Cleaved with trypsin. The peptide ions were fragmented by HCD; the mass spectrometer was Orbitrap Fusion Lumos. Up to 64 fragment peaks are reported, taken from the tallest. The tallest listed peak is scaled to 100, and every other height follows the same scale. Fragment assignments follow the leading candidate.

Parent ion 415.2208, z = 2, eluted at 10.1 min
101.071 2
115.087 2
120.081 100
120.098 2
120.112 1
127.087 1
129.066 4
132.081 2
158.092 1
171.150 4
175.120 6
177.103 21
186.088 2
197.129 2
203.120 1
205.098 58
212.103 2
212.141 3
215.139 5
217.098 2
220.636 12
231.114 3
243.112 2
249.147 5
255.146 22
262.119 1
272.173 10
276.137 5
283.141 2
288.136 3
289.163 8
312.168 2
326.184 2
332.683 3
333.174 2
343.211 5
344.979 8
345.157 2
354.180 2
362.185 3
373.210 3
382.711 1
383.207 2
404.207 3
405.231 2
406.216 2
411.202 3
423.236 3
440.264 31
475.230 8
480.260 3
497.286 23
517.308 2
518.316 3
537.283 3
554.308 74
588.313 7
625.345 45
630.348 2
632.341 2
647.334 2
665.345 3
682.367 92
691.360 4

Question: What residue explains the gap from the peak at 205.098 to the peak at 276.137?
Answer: They sit 71.039 apart, and that matches alanine (A) (residue mass 71.037).

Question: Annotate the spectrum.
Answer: 175.120 (y1 +R); 272.173 (y2 +P); 343.211 (y3 +A); 440.264 (y4 +P); 220.636 (y4 2+); 497.286 (y5 +G); 249.147 (y5 2+); 554.308 (y6 +G); 625.345 (y7 +A); 682.367 (y8 +G); 205.098 (b2 +FG); 276.137 (b3 +A); 158.092 (y1-NH3); 255.146 (y2-NH3); 326.184 (y3-NH3); 423.236 (y4-NH3); 480.260 (y5-NH3); 537.283 (y6-NH3); 665.345 (y8-NH3); 333.174 (y8-NH3 2+); 177.103 (a2); 406.216 (parent-H2O 2+); 101.071 (int. GA-CO); 129.066 (int. GA); 186.088 (int. GAG); 212.103 (int. GGP); 243.112 (int. GAGG); 283.141 (int. AGGP); 120.081 (imm F)

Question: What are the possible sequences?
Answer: FGAGGPAPR (confidence 99%)

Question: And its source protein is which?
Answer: Uncharacterized protein (I4F81_000523, A0ACC3BIX4, Pyropia yezoensis), residues 130 to 138.

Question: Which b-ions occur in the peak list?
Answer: b2 and b3.

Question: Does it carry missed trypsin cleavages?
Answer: None.